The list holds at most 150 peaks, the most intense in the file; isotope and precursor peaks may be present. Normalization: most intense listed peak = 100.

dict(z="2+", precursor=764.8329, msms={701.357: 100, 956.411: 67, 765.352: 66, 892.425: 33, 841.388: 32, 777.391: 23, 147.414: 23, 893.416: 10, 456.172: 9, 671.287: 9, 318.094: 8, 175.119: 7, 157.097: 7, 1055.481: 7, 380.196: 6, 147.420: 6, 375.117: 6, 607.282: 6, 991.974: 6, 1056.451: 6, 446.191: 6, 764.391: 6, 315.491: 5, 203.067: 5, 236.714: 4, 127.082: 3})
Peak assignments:
175.12 y1
671.29 y5
841.39 y7
956.41 y8
1055.48 y9
157.10 b2
607.28 y5-CH4SO
777.39 y7-CH4SO
456.17 b5-H2O
1056.45 b11-CH4SO
318.09 int. SDD
375.12 int. GSDD
Possible sequences:
1) VGSDDVDGIDM(+15.99)AYR [90%]
Precursor mass error: +0.1 ppm
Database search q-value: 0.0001
Protein: Alanine--tRNA ligase (LOC113501557, A0A7E5WDQ2)
Protein's organism: Trichoplusia ni
Neutral mass: 1527.651 Da
Stretches of unproven order: V1-G2, S3-D5, G8-I9, D10-Y13

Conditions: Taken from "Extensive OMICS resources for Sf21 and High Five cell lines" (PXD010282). The study's record names Spodoptera frugiperda and Trichoplusia ni. Conditions of this sample: strain: High Five; material: cells; extract: tryptic peptides, high pH reversed-phase prefractionated; method: MaxQuant Andromeda peak list, HCD FTMS. Digested with trypsin. The software merged each recognised isotope cluster into one peak at charge 1.